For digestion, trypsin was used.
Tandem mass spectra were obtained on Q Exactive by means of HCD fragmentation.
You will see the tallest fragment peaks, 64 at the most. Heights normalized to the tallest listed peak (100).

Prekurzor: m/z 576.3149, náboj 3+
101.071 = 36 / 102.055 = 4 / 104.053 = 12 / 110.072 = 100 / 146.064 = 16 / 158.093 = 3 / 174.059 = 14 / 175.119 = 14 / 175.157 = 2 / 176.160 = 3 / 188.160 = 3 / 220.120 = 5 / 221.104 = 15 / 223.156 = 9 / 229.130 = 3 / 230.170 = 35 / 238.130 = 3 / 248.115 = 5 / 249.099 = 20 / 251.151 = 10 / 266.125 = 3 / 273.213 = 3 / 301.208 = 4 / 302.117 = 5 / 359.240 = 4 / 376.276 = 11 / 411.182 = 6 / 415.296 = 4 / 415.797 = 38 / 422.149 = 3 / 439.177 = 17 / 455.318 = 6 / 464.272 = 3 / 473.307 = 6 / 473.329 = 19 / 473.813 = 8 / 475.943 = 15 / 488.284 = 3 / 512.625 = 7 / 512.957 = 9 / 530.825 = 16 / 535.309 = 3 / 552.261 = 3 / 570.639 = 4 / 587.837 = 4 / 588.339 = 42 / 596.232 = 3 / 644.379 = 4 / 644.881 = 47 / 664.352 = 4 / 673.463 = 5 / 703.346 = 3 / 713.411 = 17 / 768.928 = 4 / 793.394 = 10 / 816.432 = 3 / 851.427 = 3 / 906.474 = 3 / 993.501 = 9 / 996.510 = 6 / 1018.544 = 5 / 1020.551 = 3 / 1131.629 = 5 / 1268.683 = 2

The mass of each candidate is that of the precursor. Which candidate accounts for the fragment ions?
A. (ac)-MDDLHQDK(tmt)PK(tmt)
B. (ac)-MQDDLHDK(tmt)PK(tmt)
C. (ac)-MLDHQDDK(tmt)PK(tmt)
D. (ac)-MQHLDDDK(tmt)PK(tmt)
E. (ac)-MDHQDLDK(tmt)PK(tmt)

The answer is D. b and y ions matched to peaks: 5 for A, 7 for B, 6 for C, 12 for D and 5 for E.

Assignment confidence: firm
Peak identities: 376.276 = y1 | 473.329 = y2 | 415.797 = y3(2+) | 473.307 = y4(2+) | 530.825 = y5(2+) | 588.339 = y6(2+) | 644.881 = y7(2+) | 713.411 = y8(2+) | 475.943 = y8(3+) | 174.059 = b1 | 302.117 = b2 | 439.177 = b3 | 552.261 = b4 | 455.318 = y2-H2O | 768.928 = y9-NH3(2+) | 422.149 = b3-NH3 | 146.064 = a1 | 411.182 = a3 | 570.639 = precursor-NH3(3+) | 223.156 = int HL-CO | 238.130 = int QH-CO | 251.151 = int HL | 266.125 = int QH | 703.346 = int DDDK(tmt) | 101.071 = Imm-Q | 104.053 = Imm-M | 110.072 = Imm-H | 230.170 = cleaved tag